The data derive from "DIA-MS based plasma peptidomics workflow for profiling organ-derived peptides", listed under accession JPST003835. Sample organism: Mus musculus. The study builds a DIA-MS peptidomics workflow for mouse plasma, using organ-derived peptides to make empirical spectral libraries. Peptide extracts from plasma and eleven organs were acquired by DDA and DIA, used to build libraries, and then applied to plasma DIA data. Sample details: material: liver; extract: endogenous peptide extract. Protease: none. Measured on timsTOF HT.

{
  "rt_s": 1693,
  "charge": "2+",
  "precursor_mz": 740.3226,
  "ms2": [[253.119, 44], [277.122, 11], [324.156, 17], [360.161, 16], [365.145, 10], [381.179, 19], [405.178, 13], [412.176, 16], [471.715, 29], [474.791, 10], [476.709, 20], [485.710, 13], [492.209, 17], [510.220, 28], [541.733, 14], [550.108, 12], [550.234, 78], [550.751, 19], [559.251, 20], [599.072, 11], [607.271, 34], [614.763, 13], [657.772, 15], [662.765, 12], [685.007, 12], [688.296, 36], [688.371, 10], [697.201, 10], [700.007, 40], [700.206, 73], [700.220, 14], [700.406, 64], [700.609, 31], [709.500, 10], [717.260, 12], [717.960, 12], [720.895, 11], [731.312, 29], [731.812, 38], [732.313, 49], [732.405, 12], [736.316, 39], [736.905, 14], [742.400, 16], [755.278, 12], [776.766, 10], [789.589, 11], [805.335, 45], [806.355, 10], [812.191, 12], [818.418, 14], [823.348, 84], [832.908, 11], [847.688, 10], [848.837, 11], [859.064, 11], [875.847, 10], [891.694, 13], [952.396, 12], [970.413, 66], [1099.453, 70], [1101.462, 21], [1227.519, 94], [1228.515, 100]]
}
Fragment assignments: y(2) = 253.119 | b(3) = 324.156 | y(3) = 381.179 | internal FEQ = 405.178 | y(4)-H2O = 492.209 | y(4) = 510.220 | b(6) = 607.271 | p-H2O^2 = 731.312 | p-NH3^2 = 731.812 | p-NH3^2 13C = 732.313 | b(7) = 736.316 | b(8)-H2O = 805.335 | b(8) = 823.348 | b(9) = 970.413 | b(10) = 1099.453 | b(11) = 1227.519 | b(11) 13C = 1228.515
Top candidate: PPEPGEESFEQFS
Match confidence: 99%
Chemical formula: C66H90N14O25; Share of listed intensity explained: 48%; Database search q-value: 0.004; Source protein: Alanine aminotransferase 2 (Gpt2, Q8BGT5); Position in protein: 390-402